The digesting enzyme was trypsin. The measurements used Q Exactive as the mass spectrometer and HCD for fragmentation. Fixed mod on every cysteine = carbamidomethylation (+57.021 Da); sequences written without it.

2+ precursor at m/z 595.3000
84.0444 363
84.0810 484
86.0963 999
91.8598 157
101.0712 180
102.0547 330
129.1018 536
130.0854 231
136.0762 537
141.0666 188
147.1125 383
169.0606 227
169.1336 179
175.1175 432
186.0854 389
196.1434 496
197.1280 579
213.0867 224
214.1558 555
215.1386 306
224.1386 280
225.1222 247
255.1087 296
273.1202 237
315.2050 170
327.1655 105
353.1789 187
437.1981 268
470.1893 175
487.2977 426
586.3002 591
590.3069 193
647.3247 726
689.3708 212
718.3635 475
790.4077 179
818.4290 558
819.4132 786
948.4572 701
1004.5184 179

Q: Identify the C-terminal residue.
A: Lysine, i.e. K.

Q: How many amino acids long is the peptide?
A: Residue count: 11.

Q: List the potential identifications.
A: ANSVEVNESLK [0.90]

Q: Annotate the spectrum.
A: [(84.0444, "E-H2O immonium"), (84.0810, "K-NH3 immonium"), (86.0963, "L/I immonium"), (102.0547, "E immonium"), (129.1018, "y1-H2O"), (130.0854, "y1-NH3"), (147.1125, "y1"), (169.0606, "b2-NH3"), (186.0854, "b2"), (255.1087, "b3-H2O"), (273.1202, "b3"), (586.3002, "precursor-H2O++"), (590.3069, "y5"), (689.3708, "y6"), (818.4290, "y7"), (1004.5184, "y9")]